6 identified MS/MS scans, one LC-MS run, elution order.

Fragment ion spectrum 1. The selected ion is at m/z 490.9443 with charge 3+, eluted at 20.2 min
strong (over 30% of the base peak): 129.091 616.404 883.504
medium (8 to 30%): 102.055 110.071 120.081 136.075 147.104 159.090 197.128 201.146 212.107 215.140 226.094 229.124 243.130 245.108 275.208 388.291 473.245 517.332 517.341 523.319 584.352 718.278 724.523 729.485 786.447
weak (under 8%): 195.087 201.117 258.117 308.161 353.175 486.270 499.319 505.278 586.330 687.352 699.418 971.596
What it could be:
  DQLEQQLVELKK (90%)
PTMs: none
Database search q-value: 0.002
Order not fixed by the main ion series: D1-Q6
Assignments: 616.404: y5; 729.485: y6; 517.332: y4; 102.055: imm(E); 275.208: y2; 388.291: y3; 499.319: y4-H2O

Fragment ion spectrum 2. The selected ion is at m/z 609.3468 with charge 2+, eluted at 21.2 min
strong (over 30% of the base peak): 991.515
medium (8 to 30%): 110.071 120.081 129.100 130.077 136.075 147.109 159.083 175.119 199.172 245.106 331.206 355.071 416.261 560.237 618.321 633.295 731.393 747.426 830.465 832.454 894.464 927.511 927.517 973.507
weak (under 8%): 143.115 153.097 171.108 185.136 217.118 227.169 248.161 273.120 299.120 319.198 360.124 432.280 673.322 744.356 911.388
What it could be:
  ILPM[Oxidation]DTVIATK (99%)
PTMs: oxidation on M4
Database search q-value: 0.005
Order not fixed by the main ion series: D5-V7, T10-K11
Assignments: 991.515: y9; 927.517: y9-CH4SO; 747.426: y7; 894.464: y8; 973.507: y9-H2O; 560.237: int PM[Oxidation]DTV; 830.465: y8-CH4SO; 248.161: y2; 673.322: int PM[Oxidation]DTVI; 319.198: y3; 360.124: int PM[Oxidation]D; 432.280: y4

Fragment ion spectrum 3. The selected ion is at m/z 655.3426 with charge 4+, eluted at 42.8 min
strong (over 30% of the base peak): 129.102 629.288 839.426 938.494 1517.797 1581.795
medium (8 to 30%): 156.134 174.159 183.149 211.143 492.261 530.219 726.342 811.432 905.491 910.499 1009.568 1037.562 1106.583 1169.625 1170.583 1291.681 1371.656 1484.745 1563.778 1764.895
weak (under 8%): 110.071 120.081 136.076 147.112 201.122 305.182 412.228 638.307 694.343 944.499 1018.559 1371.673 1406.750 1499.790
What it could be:
  REEDVPLVVPISNPEHLEM[Oxidation]IGTK (99%)
PTMs: oxidation on M19
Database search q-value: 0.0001
Order not fixed by the main ion series: R1-D4, S12-N13, P14-L17, E18-I20, G21-T22
Assignments: 1581.795: y14; 129.102: y1-H2O; 839.426: b7; 938.494: b8; 629.288: b5; 1517.797: y14-CH4SO; 1371.656: y12; 183.149: int PL-CO; 726.342: b6; 1170.583: y10; 530.219: b4; 910.499: a8; 211.143: int PL; 1563.778: y14-H2O; 1037.562: b9; 811.432: a7; 1484.745: y13; 1106.583: y10-CH4SO; 1009.568: a9; 110.071: imm(H); 147.112: y1; 201.122: y4-NH3++; 305.182: y3; 694.343: y6

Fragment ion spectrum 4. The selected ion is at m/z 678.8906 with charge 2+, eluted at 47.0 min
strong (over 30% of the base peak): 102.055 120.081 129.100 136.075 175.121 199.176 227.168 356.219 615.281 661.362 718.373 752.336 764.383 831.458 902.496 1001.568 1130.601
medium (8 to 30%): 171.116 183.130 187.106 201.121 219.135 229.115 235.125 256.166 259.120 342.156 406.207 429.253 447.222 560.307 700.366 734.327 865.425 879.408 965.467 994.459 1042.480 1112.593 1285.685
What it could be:
  LLEVALGTLGNEK (99%)
PTMs: none
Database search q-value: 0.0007
Order not fixed by the main ion series: G10-K13
Assignments: 718.373: y7; 902.496: y9; 831.458: y8; 1130.601: y11; 1001.568: y10; 356.219: b3; 661.362: y6; 102.055: imm(E); 447.222: y4; 560.307: y5; 700.366: y7-H2O; 1112.593: y11-H2O
Probable co-eluting peptide: HPPFSADIEYDPEDYLK [z=3] - 752.336: b7; 764.383: y6; 865.425: b8; 879.408: y7; 994.459: b9; 1042.480: y8

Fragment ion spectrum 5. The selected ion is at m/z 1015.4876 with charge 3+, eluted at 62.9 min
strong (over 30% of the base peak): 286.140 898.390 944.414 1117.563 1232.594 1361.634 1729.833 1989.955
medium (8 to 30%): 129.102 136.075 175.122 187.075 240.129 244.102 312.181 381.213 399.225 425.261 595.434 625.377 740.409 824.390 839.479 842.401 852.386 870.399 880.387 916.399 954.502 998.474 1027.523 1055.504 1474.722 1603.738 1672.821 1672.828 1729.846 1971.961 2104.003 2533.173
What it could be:
  EGVLLDANENPYGPTLEDYDVDSLLHR (99%)
PTMs: none
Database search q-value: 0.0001
Order not fixed by the main ion series: E1-V3, D6-E9, P11-Y12, P14-T15, S23-L24
Assignments: 1989.955: y17; 1361.634: y11; 286.140: b3; 1232.594: y10; 1729.833: y15; 1117.563: y9; 1672.821: y14; 625.377: y5; 954.502: y8; 740.409: y6; 839.479: y7; 175.122: y1; 2533.173: y22; 2104.003: y18; 1971.961: y17-H2O; 136.075: imm(Y); 381.213: b4-H2O; 312.181: y2; 1474.722: y12; 399.225: b4; 425.261: y3; 1055.504: b10

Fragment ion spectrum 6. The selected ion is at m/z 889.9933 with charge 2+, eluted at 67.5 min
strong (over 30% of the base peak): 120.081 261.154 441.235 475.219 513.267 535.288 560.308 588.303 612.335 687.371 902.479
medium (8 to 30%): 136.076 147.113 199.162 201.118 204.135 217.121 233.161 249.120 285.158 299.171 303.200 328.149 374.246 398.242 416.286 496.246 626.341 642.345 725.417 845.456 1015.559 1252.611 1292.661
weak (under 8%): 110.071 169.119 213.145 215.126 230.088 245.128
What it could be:
  FLLLNYLGPNVPYQK (99%)
PTMs: none
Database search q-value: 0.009
Order not fixed by the main ion series: F1-L3, N5-Y6, P9-V11, P12-Q14
Assignments: 535.288: y4; 902.479: y8; 120.081: imm(F); 233.161: a2; 1015.559: y9; 845.456: y7; 1292.661: y11; 136.076: imm(Y); 374.246: b3; 147.113: y1

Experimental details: The digesting enzyme was trypsin.